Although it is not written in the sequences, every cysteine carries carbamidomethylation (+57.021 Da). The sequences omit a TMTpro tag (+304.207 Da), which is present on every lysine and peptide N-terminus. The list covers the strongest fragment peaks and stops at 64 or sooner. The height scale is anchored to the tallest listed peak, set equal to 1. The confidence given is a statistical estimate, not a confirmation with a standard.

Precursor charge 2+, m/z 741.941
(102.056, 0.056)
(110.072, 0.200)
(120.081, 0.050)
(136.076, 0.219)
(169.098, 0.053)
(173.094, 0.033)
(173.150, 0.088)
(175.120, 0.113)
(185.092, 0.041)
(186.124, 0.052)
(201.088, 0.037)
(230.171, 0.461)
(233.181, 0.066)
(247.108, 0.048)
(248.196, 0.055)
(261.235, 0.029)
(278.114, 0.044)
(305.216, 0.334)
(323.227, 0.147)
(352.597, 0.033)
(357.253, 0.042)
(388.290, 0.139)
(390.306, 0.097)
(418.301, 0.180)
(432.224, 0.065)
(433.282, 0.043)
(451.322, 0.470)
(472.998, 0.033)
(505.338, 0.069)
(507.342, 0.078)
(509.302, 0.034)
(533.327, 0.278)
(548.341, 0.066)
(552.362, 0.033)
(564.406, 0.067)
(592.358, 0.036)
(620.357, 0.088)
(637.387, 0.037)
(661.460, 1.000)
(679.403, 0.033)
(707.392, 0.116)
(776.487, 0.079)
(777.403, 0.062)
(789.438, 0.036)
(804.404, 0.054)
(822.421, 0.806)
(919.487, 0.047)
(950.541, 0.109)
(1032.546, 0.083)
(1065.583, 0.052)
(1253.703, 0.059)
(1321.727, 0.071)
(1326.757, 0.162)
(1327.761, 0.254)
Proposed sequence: LDSSDPLK - 0.99
PTMs: only the fixed ones | Molecular formula: C53[13C]14H113N11[15N]4O21 | Monoisotopic mass: 1481.8587 Da | Intensity explained: 52% | Backbone bonds with an ion: 7 of 7 | Precursor neutral mass: 1481.867 Da | Residues the ladder does not order: none
Ions assigned: y(3) at 661.460, b(5) at 822.421, y(1) at 451.322, tag ion at 305.216, b(2) at 533.327, b(1) at 418.301, b(4) at 707.392, a(1) at 390.306, b(3) at 620.357, y(4) at 776.487, a(2) at 505.338, y(2) at 564.406, b(5)-H2O at 804.404, y(7) at 1065.583

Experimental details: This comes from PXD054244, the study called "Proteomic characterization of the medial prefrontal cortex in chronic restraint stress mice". Organism(s): Mus musculus. The sample: material: medial prefrontal cortex. The digestion used trypsin. Data were collected on Orbitrap Fusion Lumos.